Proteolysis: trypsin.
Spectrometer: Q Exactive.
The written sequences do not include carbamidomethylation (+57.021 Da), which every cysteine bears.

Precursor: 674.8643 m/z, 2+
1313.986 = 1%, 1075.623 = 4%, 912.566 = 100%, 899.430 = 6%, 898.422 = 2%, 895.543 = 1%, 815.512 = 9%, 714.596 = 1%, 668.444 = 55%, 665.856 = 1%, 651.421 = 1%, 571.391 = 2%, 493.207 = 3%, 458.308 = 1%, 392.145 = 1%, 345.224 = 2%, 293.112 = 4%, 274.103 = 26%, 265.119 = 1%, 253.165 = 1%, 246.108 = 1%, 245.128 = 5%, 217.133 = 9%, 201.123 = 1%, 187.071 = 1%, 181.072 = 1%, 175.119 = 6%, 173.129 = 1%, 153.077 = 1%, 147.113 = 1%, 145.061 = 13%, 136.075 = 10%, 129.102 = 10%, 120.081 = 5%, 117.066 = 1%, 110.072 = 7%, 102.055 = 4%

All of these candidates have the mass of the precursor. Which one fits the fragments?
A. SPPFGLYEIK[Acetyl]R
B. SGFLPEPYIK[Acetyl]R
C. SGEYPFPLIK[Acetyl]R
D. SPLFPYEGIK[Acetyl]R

C: SGEYPFPLIK[Acetyl]R.

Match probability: 0.99
Matched peaks: y7 at 912.566 | y5 at 668.444 | b3 at 274.103 | b2 at 145.061 | imm. Y at 136.075 | y6 at 815.512 | int PF-CO at 217.133 | y1 at 175.119 | int PF at 245.128 | imm. F at 120.081 | imm. E at 102.055 | int EY at 293.112 | y8 at 1075.623 | y2 at 345.224 | y4 at 571.391 | a3 at 246.108 | y5-NH3 at 651.421 | y7-NH3 at 895.543 | a2 at 117.066 | int GE at 187.071 | y3 at 458.308 | int EY-CO at 265.119 | precursor-H2O^2 at 665.856